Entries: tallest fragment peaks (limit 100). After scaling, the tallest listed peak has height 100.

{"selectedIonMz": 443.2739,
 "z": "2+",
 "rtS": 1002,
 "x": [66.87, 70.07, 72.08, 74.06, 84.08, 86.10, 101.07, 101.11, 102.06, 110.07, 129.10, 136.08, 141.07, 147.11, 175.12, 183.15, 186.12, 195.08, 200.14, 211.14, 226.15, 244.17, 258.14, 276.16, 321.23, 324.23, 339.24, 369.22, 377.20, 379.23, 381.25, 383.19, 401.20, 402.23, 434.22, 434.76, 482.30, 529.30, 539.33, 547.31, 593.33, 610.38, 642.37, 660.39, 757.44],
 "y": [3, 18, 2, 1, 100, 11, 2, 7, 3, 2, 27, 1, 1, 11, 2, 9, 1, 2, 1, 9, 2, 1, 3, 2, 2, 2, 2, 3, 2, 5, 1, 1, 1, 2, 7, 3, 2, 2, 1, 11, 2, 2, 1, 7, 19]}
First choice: KPLLGTEK
How sure: confident, 99%
Mods: none; Monoisotopic mass: 884.5331 Da; Backbone bonds with an ion: 7 of 7; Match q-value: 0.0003; Residues the ladder does not order: none
Explained peaks: 84.08 imm. K-NH3, 129.10 y(1)-H2O+, 757.44 y(7)+, 70.07 imm. P, 147.11 y(1)+, 547.31 y(5)+, 86.10 imm. L/I, 434.22 y(4)+, 660.39 y(6)+, 101.11 a(1)+, 379.23 y(7)++, 102.06 imm. E, 258.14 y(2)-H2O+, 434.76 precursor-NH3++, 321.23 b(3)-H2O+, 377.20 y(3)+, 226.15 b(2)+, 276.16 y(2)+, 324.23 internal-PLL, 482.30 internal-PLLGT, 339.24 b(3)+, 529.30 y(5)-H2O+, 381.25 internal-PLLG, 74.06 imm. T, 401.20 internal-LGTE

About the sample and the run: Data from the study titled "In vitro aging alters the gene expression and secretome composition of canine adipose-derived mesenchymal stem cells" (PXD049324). The sample was obtained from Canis lupus familiaris. Recorded for this sample: strain: adipose-derived mesenchymal stem cells; material: secretome (conditioned culture medium); health: healthy donor; medium: serum-free DMEM low glucose, 48 h; extract: TCA/deoxycholate protein precipitation, trypsin digest. Digestion: trypsin. Recorded on Q Exactive Plus.